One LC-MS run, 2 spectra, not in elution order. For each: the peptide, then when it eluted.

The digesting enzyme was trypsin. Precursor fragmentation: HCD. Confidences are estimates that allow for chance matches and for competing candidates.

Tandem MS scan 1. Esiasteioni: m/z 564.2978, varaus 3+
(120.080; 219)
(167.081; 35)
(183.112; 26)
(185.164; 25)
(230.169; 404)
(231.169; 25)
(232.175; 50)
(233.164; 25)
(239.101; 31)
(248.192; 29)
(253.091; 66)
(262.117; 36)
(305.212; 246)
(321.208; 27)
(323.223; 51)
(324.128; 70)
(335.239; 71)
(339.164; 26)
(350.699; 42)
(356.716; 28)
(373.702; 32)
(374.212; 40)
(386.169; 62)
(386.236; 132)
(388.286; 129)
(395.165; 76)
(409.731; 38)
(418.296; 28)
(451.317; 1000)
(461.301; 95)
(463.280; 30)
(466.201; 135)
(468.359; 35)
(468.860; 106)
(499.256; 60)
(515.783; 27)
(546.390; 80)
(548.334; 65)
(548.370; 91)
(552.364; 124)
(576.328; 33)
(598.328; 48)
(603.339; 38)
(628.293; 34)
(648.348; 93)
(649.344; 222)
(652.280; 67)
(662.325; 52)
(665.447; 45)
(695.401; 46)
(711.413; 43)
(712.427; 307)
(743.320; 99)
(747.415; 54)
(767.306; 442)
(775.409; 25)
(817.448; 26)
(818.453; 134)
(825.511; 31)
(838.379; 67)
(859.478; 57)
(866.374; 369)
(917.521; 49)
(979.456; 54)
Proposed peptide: DHAAAWDVIFNK[TMTpro]
Confidence: 0.99
Peak assignments:
(120.080; 219) <imm(F)>
(167.081; 35) <unknown>
(183.112; 26) <unknown>
(185.164; 25) <unknown>
(230.169; 404) <unknown>
(231.169; 25) <unknown>
(232.175; 50) <unknown>
(233.164; 25) <unknown>
(239.101; 31) <unknown>
(248.192; 29) <unknown>
(253.091; 66) <b2>
(262.117; 36) <int FN>
(305.212; 246) <cleaved tag>
(321.208; 27) <unknown>
(323.223; 51) <unknown>
(324.128; 70) <b3>
(335.239; 71) <unknown>
(339.164; 26) <unknown>
(350.699; 42) <unknown>
(356.716; 28) <y3^2>
(373.702; 32) <unknown>
(374.212; 40) <unknown>
(386.169; 62) <unknown>
(386.236; 132) <unknown>
(388.286; 129) <unknown>
(395.165; 76) <b4>
(409.731; 38) <unknown>
(418.296; 28) <unknown>
(451.317; 1000) <y1>
(461.301; 95) <unknown>
(463.280; 30) <unknown>
(466.201; 135) <b5>
(468.359; 35) <unknown>
(468.860; 106) <unknown>
(499.256; 60) <unknown>
(515.783; 27) <unknown>
(546.390; 80) <unknown>
(548.334; 65) <y2-NH3>
(548.370; 91) <unknown>
(552.364; 124) <unknown>
(576.328; 33) <unknown>
(598.328; 48) <unknown>
(603.339; 38) <unknown>
(628.293; 34) <unknown>
(648.348; 93) <unknown>
(649.344; 222) <unknown>
(652.280; 67) <b6>
(662.325; 52) <unknown>
(665.447; 45) <unknown>
(695.401; 46) <y3-NH3>
(711.413; 43) <unknown>
(712.427; 307) <y3>
(743.320; 99) <unknown>
(747.415; 54) <unknown>
(767.306; 442) <b7>
(775.409; 25) <unknown>
(817.448; 26) <unknown>
(818.453; 134) <unknown>
(825.511; 31) <y4>
(838.379; 67) <a8>
(859.478; 57) <unknown>
(866.374; 369) <b8>
(917.521; 49) <unknown>
(979.456; 54) <b9>
Recorded at 119.0 min

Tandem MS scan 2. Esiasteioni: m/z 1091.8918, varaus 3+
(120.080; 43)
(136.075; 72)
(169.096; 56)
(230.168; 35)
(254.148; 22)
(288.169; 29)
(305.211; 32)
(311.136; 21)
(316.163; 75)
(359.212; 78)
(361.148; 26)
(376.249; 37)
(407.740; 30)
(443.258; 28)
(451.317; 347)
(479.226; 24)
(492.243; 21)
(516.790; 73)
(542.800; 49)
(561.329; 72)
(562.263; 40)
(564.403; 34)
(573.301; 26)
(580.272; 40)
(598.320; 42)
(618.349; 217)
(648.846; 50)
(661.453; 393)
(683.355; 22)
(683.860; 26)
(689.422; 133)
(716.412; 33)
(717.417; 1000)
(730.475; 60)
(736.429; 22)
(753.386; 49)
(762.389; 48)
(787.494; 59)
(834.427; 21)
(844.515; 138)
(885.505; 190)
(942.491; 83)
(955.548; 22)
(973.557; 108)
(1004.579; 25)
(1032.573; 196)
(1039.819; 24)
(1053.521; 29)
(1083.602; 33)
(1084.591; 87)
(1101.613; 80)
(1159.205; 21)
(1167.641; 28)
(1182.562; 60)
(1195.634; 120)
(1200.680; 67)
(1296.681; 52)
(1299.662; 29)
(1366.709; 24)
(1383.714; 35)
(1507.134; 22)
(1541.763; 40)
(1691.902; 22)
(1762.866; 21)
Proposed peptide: [TMTpro]-AGGAGVPAFYTSTGYGTLVQEGGS[Phospho]PIK[TMTpro]
Confidence: 0.99
Peak assignments:
(120.080; 43) <imm(F)>
(136.075; 72) <imm(Y)>
(169.096; 56) <int PA>
(230.168; 35) <unknown>
(254.148; 22) <int GVP>
(288.169; 29) <unknown>
(305.211; 32) <cleaved tag>
(311.136; 21) <int FY>
(316.163; 75) <int PAF>
(359.212; 78) <unknown>
(361.148; 26) <unknown>
(376.249; 37) <b1>
(407.740; 30) <unknown>
(443.258; 28) <unknown>
(451.317; 347) <y1>
(479.226; 24) <int PAFY>
(492.243; 21) <unknown>
(516.790; 73) <unknown>
(542.800; 49) <unknown>
(561.329; 72) <b4>
(562.263; 40) <unknown>
(564.403; 34) <y2>
(573.301; 26) <unknown>
(580.272; 40) <int PAFYT>
(598.320; 42) <unknown>
(618.349; 217) <b5>
(648.846; 50) <unknown>
(661.453; 393) <y3>
(683.355; 22) <unknown>
(683.860; 26) <unknown>
(689.422; 133) <a6>
(716.412; 33) <unknown>
(717.417; 1000) <b6>
(730.475; 60) <y4-H3PO4>
(736.429; 22) <unknown>
(753.386; 49) <unknown>
(762.389; 48) <unknown>
(787.494; 59) <y5-H3PO4>
(834.427; 21) <unknown>
(844.515; 138) <y6-H3PO4>
(885.505; 190) <b8>
(942.491; 83) <y6>
(955.548; 22) <unknown>
(973.557; 108) <y7-H3PO4>
(1004.579; 25) <a9>
(1032.573; 196) <b9>
(1039.819; 24) <unknown>
(1053.521; 29) <y7-H2O>
(1083.602; 33) <unknown>
(1084.591; 87) <unknown>
(1101.613; 80) <y8-H3PO4>
(1159.205; 21) <unknown>
(1167.641; 28) <a10>
(1182.562; 60) <y8-NH3>
(1195.634; 120) <b10>
(1200.680; 67) <y9-H3PO4>
(1296.681; 52) <b11>
(1299.662; 29) <unknown>
(1366.709; 24) <unknown>
(1383.714; 35) <b12>
(1507.134; 22) <unknown>
(1541.763; 40) <unknown>
(1691.902; 22) <unknown>
(1762.866; 21) <unknown>
Recorded at 135.1 min